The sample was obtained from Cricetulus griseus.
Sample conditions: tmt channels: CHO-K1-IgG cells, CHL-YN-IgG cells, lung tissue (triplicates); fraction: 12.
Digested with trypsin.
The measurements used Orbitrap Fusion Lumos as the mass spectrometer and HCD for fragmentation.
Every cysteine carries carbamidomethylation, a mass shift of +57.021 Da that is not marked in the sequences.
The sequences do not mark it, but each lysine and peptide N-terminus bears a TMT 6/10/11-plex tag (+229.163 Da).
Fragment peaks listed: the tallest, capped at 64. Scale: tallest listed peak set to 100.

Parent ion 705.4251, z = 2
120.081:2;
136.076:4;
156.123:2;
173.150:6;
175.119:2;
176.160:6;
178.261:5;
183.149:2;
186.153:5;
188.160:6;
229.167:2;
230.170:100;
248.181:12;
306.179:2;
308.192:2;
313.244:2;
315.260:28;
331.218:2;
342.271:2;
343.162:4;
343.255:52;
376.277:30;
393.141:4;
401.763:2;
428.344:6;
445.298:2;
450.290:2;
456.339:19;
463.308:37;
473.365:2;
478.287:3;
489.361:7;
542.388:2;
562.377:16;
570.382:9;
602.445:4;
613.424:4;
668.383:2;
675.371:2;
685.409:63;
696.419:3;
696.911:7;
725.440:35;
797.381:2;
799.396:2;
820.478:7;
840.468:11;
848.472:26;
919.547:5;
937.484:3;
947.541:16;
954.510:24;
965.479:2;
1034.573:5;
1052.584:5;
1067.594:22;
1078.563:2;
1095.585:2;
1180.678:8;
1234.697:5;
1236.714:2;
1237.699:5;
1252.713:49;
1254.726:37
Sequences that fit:
#1 LINDYVSK - 99%
Molecular formula: C59[13C]8H110N12[15N]2O18 | Monoisotopic mass: 1408.8332 Da | Matched intensity: 72% | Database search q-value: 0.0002 | Neutral mass: 1408.836 Da
Fragment assignments:
ion	m/z
Y immonium	136.076
cleaved tag	230.170
a1	315.260
IND internal	343.162
b1	343.255
y1	376.277
NDY internal	393.141
a2	428.344
y2-H2O	445.298
b2	456.339
y2	463.308
a3	542.388
y3	562.377
b3	570.382
b4-NH3	668.383
b4	685.409
precursor-H2O^2	696.419
precursor-NH3^2	696.911
y4	725.440
a5	820.478
y5	840.468
b5	848.472
a6	919.547
y6-NH3	937.484
b6	947.541
y6	954.510
b7	1034.573
y7	1067.594